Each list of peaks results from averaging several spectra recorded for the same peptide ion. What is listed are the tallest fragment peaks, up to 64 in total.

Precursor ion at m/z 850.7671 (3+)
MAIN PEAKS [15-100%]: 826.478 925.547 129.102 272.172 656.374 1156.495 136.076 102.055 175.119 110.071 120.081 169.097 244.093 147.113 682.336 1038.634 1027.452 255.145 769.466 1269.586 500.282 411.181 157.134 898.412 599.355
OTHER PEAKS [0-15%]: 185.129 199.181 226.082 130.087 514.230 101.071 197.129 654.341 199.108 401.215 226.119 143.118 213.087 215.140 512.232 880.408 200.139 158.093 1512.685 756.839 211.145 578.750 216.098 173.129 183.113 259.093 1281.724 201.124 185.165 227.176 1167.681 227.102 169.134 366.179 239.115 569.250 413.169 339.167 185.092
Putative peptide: C(+57.02)LHTGISEEELNEIVGLGVVEPR, 0.99
Monoisotopic mass: 2549.2796 Da | Share of listed intensity explained: 68% | Bonds covered: 19 of 22 | Protein's organism: Escherichia coli
Fragment ions:
m/z 102.055: Imm-E
m/z 110.071: Imm-H
m/z 158.093: y1-NH3
m/z 173.129: internal-IS-CO
m/z 175.119: y1
m/z 183.113: internal-IS-H2O
m/z 199.108: internal-EP-CO
m/z 201.124: internal-IS
m/z 216.098: internal-NE-CO
m/z 226.082: internal-NE-H2O
m/z 227.102: internal-EP
m/z 239.115: internal-HT
m/z 244.093: internal-NE
m/z 255.145: y2-NH3
m/z 259.093: internal-EE
m/z 272.172: y2
m/z 401.215: y3
m/z 411.181: b3
m/z 500.282: y4
m/z 512.232: b4
m/z 514.230: b9(2+)
m/z 569.250: b5
m/z 578.750: b10(2+)
m/z 599.355: y5
m/z 654.341: a6
m/z 656.374: y6
m/z 682.336: b6
m/z 756.839: b13(2+)
m/z 769.466: y7
m/z 826.478: y8
m/z 880.408: b8-H2O
m/z 898.412: b8
m/z 925.547: y9
m/z 1027.452: b9
m/z 1038.634: y10
m/z 1156.495: b10
m/z 1167.681: y11
m/z 1269.586: b11
m/z 1281.724: y12
m/z 1512.685: b13

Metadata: The material is from Escherichia coli. The spectra were recorded with HCD fragmentation.